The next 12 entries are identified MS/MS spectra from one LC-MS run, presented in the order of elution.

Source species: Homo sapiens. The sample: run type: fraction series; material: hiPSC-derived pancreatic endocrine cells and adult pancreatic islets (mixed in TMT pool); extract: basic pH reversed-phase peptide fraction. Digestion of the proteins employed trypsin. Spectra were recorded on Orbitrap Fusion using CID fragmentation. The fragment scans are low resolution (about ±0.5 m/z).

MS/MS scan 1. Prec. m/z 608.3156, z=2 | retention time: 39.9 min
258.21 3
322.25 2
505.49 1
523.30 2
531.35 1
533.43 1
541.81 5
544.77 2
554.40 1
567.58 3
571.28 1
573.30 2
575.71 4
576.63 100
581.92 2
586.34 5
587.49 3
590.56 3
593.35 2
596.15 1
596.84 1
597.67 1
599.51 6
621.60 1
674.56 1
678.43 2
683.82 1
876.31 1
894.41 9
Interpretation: [TMT6plex]-TTVFSEM[Oxidation]R
How sure: 90%
Molecular formula: C49[13C]4H87N12[15N]O17S | Error: -0.1 ppm | Precursor neutral mass: 1214.617 Da | Residues the ladder does not order: T1-E6, M7-R8
Fragment annotation:
prec-H2O 2+	599.51
b_6	894.41

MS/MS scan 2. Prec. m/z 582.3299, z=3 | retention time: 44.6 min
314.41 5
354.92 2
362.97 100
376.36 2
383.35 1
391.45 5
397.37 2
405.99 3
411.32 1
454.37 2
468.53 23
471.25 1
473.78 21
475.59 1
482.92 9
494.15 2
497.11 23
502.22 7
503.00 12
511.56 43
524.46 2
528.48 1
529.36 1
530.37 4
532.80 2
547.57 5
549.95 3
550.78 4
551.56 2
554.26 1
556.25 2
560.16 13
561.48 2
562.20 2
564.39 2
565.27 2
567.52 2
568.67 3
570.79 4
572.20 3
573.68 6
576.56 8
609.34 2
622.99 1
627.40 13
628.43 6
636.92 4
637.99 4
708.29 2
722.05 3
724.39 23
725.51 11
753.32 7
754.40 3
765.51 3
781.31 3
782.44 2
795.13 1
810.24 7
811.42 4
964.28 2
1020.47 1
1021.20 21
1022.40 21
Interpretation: [TMT6plex]-GPSGPQGPGGPPGPK[TMT6plex]
How sure: 99%
Molecular formula: C72[13C]8H127N19[15N]2O22 | Error: +0.3 ppm | Precursor neutral mass: 1743.968 Da | Residues the ladder does not order: G1-Q6, P8-G9
Fragment annotation:
y_5 2+	362.97
y_1	376.36
y_8 2+	468.53
b_9-H2O 2+	473.78
b_9 2+	482.92
y_9 2+	497.11
b_10 2+	511.56
y_3	530.37
b_11 2+	560.16
y_4	627.40
y_4 13C	628.43
b_13 2+	636.92
y_5	724.39
y_5 13C	725.51
b_6	753.32
b_6 13C	754.40
y_6	781.31
b_7	810.24
b_7 13C	811.42

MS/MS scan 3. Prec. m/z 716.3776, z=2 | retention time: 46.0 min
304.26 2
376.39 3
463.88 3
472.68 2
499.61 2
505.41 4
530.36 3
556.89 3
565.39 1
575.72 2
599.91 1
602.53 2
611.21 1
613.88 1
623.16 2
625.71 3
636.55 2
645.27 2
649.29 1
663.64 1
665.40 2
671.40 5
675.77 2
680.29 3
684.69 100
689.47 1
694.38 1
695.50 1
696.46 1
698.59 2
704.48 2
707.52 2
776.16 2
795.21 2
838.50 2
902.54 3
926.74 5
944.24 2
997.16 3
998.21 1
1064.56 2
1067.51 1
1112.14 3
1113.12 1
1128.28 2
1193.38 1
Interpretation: [TMT6plex]-AM[Oxidation]LQVNPEER
How sure: 90%
Molecular formula: C57[13C]4H103N16[15N]O20S | Error: +1.1 ppm | Precursor neutral mass: 1430.741 Da | Residues the ladder does not order: A1-N6, P7-E8, E9-R10
Fragment annotation:
y_2	304.26
y_4	530.36
b_4-H2O	671.40
prec-H2O 2+	707.52
b_6	902.54

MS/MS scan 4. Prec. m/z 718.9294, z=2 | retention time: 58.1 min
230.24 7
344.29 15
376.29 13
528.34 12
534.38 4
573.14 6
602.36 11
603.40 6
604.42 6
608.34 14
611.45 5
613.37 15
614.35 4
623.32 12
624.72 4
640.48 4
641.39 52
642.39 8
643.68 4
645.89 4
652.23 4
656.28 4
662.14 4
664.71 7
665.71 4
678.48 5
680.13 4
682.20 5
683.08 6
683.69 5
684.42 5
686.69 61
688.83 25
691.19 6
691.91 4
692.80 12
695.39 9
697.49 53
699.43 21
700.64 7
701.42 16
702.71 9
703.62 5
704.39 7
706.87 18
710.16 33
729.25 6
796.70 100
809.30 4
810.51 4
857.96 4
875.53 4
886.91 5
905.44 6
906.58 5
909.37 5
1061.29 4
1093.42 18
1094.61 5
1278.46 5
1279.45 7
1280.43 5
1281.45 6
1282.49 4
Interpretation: [TMT6plex]-NPSLPPPEK[TMT6plex]
How sure: 99%
Molecular formula: C60[13C]8H111N13[15N]2O18 | Error: +0.1 ppm | Precursor neutral mass: 1435.844 Da | Residues the ladder does not order: P2-S3, P7-E8
Fragment annotation:
b_1	344.29
y_1	376.29
b_3	528.34
y_3	602.36
y_3 13C	603.40
a_4	613.37
b_4-H2O	623.32
b_4	641.39
b_4 13C	642.39
y_4	699.43
prec-H2O 2+	710.16
y_5	796.70

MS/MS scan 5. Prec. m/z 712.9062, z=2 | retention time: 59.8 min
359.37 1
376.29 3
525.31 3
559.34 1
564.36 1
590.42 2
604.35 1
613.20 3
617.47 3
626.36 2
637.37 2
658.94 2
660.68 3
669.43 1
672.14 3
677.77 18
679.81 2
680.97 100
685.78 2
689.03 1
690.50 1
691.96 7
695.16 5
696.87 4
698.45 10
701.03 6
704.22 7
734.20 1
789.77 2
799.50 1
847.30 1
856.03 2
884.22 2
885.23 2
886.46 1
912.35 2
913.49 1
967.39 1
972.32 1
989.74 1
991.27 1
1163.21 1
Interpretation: [TMT6plex]-EVTM[Oxidation]ELTK[TMT6plex]
How sure: 90%
Molecular formula: C56[13C]8H111N11[15N]2O20S | Error: -1.4 ppm | Precursor neutral mass: 1423.798 Da | Residues the ladder does not order: E1-T7
Fragment annotation:
y_1	376.29

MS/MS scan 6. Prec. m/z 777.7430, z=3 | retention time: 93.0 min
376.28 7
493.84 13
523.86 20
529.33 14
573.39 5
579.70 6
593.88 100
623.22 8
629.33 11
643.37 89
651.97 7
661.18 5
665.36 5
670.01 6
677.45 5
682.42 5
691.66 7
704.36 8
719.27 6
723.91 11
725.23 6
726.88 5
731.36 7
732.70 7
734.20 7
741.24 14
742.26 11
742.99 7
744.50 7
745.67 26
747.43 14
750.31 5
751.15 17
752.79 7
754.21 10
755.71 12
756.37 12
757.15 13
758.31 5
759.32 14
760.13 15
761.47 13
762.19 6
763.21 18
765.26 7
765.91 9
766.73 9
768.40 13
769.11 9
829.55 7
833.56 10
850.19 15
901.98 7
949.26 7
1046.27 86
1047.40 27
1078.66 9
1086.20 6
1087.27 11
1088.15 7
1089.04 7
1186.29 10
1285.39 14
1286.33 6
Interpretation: [TMT6plex]-REAAEAEAEVPVVQYVGER
How sure: 99%
Molecular formula: C98[13C]4H164N27[15N]O34 | Error: +0.1 ppm | Precursor neutral mass: 2330.207 Da | Residues the ladder does not order: R1-E7, Y15-E18
Fragment annotation:
b_7 2+	493.84
y_9 2+	523.86
b_8 2+	529.33
y_10 2+	573.39
b_9 2+	593.88
y_5	623.22
b_10 2+	643.37
b_11 2+	691.66
y_6-NH3	734.20
b_12 2+	741.24
y_6	751.15
b_5-NH3	769.11
y_7	850.19
y_8	949.26
y_9	1046.27
y_9 13C	1047.40
b_18 2+	1078.66
b_9	1186.29
b_10	1285.39
b_10 13C	1286.33

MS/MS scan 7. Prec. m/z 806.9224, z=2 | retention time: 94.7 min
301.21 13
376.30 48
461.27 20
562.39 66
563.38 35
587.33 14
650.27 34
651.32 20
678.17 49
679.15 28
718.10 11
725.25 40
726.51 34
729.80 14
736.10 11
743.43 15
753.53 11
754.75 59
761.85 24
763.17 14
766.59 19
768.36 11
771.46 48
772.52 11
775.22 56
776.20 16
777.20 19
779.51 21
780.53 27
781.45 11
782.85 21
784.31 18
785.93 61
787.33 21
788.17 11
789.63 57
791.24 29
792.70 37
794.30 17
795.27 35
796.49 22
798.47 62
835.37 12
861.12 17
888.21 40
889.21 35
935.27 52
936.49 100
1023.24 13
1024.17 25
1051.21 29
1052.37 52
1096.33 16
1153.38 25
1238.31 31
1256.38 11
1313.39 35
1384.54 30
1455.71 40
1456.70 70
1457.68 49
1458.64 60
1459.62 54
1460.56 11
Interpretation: [TMT6plex]-AC[Carbamidomethyl]GC[Carbamidomethyl]PLYWK[TMT6plex]
How sure: 99%
Molecular formula: C68[13C]8H115N15[15N]2O17S2 | Error: -0.3 ppm | Precursor neutral mass: 1611.830 Da | Residues the ladder does not order: G3-C4
Fragment annotation:
b_1	301.21
y_1	376.30
b_2	461.27
y_2	562.39
b_4	678.17
b_4 13C	679.15
y_3	725.25
b_5	775.22
b_5 13C	776.20
b_6	888.21
y_5	935.27
b_7	1051.21

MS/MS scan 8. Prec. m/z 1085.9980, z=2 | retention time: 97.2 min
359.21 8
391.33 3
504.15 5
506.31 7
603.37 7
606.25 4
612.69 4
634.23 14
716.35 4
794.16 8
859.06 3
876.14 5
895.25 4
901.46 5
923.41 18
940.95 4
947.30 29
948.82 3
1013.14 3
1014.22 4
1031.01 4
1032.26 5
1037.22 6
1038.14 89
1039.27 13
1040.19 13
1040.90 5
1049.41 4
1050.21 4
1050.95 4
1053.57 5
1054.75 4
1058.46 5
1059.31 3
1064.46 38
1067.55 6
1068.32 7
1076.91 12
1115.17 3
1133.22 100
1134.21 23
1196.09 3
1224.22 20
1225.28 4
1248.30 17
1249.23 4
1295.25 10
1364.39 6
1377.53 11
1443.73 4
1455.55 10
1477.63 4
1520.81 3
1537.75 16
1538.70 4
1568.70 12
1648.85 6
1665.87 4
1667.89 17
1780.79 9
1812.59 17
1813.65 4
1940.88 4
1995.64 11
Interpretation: [TMT6plex]-EFQC[Carbamidomethyl]EDGEAC[Carbamidomethyl]IVLSER
How sure: 99%
Molecular formula: C87[13C]4H144N23[15N]O33S2 | Error: -2.7 ppm | Precursor neutral mass: 2169.981 Da | Residues the ladder does not order: G7-E8, S14-R16
Fragment annotation:
b_1	359.21
y_3	391.33
y_4	504.15
b_2	506.31
y_5	603.37
a_3	606.25
b_3	634.23
y_6	716.35
b_4	794.16
a_5	895.25
b_5	923.41
y_8	947.30
b_6	1038.14
b_6 13C	1039.27
y_9-H2O	1058.46
y_9-H2O 13C	1059.31
a_7	1067.55
prec-H2O 2+	1076.91
y_10	1133.22
y_10 13C	1134.21
b_8	1224.22
b_8 13C	1225.28
y_11	1248.30
y_11 13C	1249.23
b_9	1295.25
y_12	1377.53
b_10	1455.55
y_13	1537.75
y_13 13C	1538.70
b_11	1568.70
b_12	1667.89
b_13	1780.79
y_15	1812.59
y_15 13C	1813.65

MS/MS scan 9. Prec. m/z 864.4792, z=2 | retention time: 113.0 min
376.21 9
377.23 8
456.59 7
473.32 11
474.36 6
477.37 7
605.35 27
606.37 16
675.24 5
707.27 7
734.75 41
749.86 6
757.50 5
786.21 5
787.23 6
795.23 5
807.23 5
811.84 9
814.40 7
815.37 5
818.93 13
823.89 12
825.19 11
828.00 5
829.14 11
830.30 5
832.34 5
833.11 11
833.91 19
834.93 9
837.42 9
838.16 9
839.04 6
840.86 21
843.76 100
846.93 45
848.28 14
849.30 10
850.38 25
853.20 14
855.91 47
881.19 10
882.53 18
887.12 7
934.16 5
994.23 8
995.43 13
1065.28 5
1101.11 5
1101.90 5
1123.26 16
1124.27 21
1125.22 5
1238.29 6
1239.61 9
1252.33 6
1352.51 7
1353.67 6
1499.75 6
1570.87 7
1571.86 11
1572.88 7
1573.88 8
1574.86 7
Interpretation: [TMT6plex]-FLDEISSTETK[TMT6plex]
How sure: 99%
Molecular formula: C71[13C]8H128N14[15N]2O26 | Error: +2.5 ppm | Precursor neutral mass: 1726.944 Da | Residues the ladder does not order: F1-D3, T8-E9
Fragment annotation:
y_1	376.21
b_2-NH3	473.32
y_2	477.37
b_3	605.35
y_4	707.27
b_4	734.75
prec-H2O 2+	855.91
y_6	881.19
b_10	1352.51
b_10 13C	1353.67

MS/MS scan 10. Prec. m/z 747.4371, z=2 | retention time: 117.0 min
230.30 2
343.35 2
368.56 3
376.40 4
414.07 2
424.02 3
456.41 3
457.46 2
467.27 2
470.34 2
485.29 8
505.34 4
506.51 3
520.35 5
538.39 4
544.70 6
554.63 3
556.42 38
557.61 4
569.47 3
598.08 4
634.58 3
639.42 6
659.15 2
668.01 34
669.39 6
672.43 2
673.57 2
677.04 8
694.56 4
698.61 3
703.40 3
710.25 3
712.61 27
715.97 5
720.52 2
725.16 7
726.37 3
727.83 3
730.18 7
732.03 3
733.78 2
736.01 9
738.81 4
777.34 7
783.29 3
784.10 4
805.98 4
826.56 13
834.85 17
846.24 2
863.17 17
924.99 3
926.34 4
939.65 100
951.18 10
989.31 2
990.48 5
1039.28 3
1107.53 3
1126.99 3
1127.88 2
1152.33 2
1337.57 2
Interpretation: [TMT6plex]-LLLSSMDEK[TMT6plex]
How sure: 85%
Molecular formula: C60[13C]8H118N12[15N]2O20S | Error: +1.3 ppm | Precursor neutral mass: 1492.860 Da | Residues the ladder does not order: S4-D7, E8-K9
Fragment annotation:
b_1	343.35
b_2	456.41
y_2	505.34
b_3	569.47

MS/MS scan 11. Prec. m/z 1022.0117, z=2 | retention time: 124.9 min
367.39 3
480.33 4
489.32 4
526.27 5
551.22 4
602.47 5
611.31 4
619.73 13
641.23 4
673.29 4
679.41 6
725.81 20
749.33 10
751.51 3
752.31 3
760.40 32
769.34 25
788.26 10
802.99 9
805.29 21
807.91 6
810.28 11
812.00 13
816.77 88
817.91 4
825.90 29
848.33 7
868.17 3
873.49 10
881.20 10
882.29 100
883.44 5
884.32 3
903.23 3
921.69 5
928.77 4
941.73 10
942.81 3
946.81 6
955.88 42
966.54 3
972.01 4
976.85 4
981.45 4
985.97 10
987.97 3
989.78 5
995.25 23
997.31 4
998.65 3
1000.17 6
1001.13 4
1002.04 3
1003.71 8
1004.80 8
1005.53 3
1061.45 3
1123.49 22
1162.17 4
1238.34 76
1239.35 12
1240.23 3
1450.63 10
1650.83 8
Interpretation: [TMT6plex]-HIAQMANQDPDSILFN
How sure: 99%
Molecular formula: C86[13C]4H140N23[15N]O28S | Error: -0.3 ppm | Precursor neutral mass: 2042.009 Da | Residues the ladder does not order: H1-I2, P10-D11
Fragment annotation:
b_2	480.33
b_3	551.22
b_9 2+	619.73
b_4	679.41
b_11 2+	725.81
b_12-H2O 2+	760.40
b_12 2+	769.34
y_7-NH3	788.26
y_7	805.29
b_5	810.28
b_13-H2O 2+	816.77
b_13 2+	825.90
b_14-H2O 2+	873.49
b_6	881.20
b_14 2+	882.29
y_8-NH3	903.23
b_15 2+	955.88
b_7	995.25
b_8	1123.49
b_9	1238.34
b_9 13C	1239.35
b_11	1450.63
b_13	1650.83

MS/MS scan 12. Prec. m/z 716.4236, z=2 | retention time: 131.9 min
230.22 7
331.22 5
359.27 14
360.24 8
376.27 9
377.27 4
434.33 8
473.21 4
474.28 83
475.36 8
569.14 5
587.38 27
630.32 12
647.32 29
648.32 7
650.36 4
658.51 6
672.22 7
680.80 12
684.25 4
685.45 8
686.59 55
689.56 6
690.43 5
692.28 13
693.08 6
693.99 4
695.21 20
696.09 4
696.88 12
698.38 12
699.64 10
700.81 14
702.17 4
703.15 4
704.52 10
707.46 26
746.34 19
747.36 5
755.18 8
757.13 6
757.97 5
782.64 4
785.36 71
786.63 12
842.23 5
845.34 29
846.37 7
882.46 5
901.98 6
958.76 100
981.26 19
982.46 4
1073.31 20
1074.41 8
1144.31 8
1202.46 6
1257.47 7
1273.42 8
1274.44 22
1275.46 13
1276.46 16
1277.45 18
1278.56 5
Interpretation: [TMT6plex]-EDIVVPVYLR
How sure: 99%
Molecular formula: C64[13C]4H111N14[15N]O18 | Error: -0.7 ppm | Precursor neutral mass: 1430.833 Da | Residues the ladder does not order: V7-L9
Fragment annotation:
a_1	331.22
b_1	359.27
y_3-NH3	434.33
b_2	474.28
b_2 13C	475.36
b_3-H2O	569.14
b_3	587.38
y_5-NH3	630.32
y_5	647.32
y_5 13C	648.32
a_4	658.51
b_4	686.59
prec-H2O 2+	707.46
y_6	746.34
y_6 13C	747.36
b_5	785.36
y_7	845.34
y_7 13C	846.37
b_6	882.46
y_8	958.76
b_9	1257.47